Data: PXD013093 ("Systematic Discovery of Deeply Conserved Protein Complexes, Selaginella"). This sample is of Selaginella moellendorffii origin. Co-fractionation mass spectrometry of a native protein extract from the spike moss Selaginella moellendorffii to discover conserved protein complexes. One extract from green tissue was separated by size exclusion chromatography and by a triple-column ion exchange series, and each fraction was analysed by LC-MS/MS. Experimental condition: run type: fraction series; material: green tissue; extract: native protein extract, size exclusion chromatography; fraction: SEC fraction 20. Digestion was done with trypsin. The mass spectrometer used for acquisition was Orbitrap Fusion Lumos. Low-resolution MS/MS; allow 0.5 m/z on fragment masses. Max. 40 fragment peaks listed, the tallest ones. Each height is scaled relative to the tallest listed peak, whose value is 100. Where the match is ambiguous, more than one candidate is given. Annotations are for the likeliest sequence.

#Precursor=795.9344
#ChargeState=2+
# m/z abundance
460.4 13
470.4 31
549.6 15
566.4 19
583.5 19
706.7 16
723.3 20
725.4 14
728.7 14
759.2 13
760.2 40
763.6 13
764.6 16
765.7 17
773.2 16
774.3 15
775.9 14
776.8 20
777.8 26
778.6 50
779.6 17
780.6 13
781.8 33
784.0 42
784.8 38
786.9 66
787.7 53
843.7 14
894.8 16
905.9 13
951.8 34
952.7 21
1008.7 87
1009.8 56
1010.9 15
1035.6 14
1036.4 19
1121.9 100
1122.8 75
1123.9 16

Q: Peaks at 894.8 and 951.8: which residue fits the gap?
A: The distance between the peaks is 57.0, which fits the residue mass of glycine (G), 57.0.

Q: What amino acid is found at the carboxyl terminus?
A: Residue: arginine (R).

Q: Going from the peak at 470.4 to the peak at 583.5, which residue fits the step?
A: Difference 113.1, in line with leucine or isoleucine (L/I) (residue mass 113.1).

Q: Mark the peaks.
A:
mz,ion
460.4,y4
706.7,y6
894.8,y8
951.8,y9
1008.7,y10
1121.9,y11
725.4,y14(2+)
470.4,b5
583.5,b6
566.4,b6-NH3
786.9,precursor-H2O(2+)
952.7,y9+i
1009.8,y10+i
1122.8,y11+i

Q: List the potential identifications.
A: AANNVLGGTSFVTLAR
How sure: confident, 99%
Alternative assignments: none found

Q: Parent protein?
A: Uncharacterized protein (SELMODRAFT_66719, D8RFR8), residues 255 to 270; the same sequence is also encoded elsewhere (other genes: 1).